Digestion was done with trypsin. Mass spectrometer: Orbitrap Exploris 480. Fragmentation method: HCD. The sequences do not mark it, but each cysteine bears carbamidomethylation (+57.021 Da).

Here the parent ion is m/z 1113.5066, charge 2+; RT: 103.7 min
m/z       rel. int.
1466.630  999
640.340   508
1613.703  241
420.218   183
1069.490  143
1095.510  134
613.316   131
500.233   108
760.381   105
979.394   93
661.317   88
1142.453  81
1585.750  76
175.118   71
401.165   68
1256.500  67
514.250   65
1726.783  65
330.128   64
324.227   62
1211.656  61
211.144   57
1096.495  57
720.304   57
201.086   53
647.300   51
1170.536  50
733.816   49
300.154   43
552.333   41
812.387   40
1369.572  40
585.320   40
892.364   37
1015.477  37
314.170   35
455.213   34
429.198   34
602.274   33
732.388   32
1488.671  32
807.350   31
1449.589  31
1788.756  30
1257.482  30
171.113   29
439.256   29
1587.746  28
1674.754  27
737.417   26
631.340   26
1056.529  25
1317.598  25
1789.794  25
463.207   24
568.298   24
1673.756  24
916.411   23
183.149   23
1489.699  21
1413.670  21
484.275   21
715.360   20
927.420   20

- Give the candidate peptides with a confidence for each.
  VAEEALFPLNYSGDQEGCAR
Confidence: 99%

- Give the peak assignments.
  1466.630 = y13, 1613.703 = y14, 613.316 = b6, 500.233 = b5, 760.381 = b7, 979.394 = y9, 1142.453 = y10, 175.118 = y1, 401.165 = AEEA internal, 1256.500 = y11, 1726.783 = y15, 330.128 = AEE internal, 720.304 = y6, 201.086 = AE internal, 733.816 = y13++, 300.154 = b3, 1369.572 = y12, 585.320 = a6, 892.364 = y8, 314.170 = EAL internal, 429.198 = b4, 732.388 = a7, 1488.671 = b14-H2O, 807.350 = y14++, 1449.589 = y13-NH3, 171.113 = b2, 463.207 = y4, 1489.699 = b14-NH3
Apparently also in the isolation window: LPLIDGQGNFGSVDGDPPAAER, charge 2, m/z 1113.04; its peaks: 211.144 = b2, 324.227 = b3, 552.333 = b5, 640.340 = y6, 737.417 = b7, 812.387 = y8, 927.420 = y9, 1170.536 = y12, 1317.598 = y13, 1585.750 = b16, 1673.756 = y17